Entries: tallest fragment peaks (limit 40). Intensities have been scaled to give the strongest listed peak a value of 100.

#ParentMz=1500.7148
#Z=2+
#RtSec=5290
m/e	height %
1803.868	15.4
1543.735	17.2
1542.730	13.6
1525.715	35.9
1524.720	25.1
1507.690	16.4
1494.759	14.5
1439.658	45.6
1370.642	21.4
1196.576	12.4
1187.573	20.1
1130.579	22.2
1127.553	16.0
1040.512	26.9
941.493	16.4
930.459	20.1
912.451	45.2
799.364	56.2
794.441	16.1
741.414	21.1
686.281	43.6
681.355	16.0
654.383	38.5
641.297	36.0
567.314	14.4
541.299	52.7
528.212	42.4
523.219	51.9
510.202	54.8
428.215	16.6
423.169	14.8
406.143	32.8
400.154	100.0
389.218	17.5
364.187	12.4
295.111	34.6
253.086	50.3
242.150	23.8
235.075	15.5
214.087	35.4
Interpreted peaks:
- y5, 567.314
- y8, 930.459
- y10, 1130.579
- b3, 364.187
- y8-H2O, 912.451
Putative peptide: SIYVGN[+0.9840]LSYQ[+0.9840]ATEDDVLTVFSEYGTVK (long shot, 25%)
Neutral mass: 2999.415 Da

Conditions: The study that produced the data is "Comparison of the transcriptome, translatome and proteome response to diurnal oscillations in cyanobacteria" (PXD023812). The sample originates from Synechocystis sp. PCC 6803 substr. GT-I. Sample details: strain: PCC 6803 substrain GT-I; material: cells; medium: BG-11; setting: turbidostat photobioreactor, artificial day-night light regime, 7% CO2. Cleavage enzyme: trypsin. Spectra were recorded on Q Exactive HF using HCD fragmentation.